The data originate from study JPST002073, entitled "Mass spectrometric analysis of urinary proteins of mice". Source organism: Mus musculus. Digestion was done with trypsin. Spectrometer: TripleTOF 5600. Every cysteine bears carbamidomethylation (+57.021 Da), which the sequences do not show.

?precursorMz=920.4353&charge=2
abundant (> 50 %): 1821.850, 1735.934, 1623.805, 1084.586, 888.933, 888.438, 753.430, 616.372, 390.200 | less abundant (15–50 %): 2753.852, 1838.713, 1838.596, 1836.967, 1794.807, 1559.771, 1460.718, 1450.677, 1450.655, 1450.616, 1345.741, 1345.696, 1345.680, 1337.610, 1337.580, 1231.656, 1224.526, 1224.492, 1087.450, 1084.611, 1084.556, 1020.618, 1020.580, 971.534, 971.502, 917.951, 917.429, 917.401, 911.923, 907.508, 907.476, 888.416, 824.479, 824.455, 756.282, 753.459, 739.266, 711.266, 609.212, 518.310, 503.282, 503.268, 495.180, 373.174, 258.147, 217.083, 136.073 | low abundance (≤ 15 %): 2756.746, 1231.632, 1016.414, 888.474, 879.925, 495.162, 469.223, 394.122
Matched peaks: 390.200 (y3+); 503.282 (y4+); 616.372 (y5+); 753.430 (y6+); 824.455 (y7+); 971.502 (y8+); 1084.586 (y9+); 1231.656 (y10+); 1345.696 (y11+); 1460.718 (y12+); 1623.805 (y13+); 217.083 (b2+); 495.180 (b4+); 609.212 (b5+); 756.282 (b6+); 1016.414 (b8+); 1087.450 (b9+); 1224.492 (b10+); 1337.580 (b11+); 1450.677 (b12+); 258.147 (y2-H2O+); 373.174 (y3-NH3+); 907.508 (y8-CH4SO+); 739.266 (b6-NH3+); 888.438 (prec-CH4SO++); 911.923 (prec-NH3++); 469.223 (LM[+15.9949]AH internal); 136.073 (Imm-Y); 888.933 (prec-CH4SO++ iso1)
Best hit: TDYDNFLM[+15.9949]AHLINEK
Confidence: 99%
PTMs: oxidation on M8 | Theoretical neutral mass: 1838.8509 Da | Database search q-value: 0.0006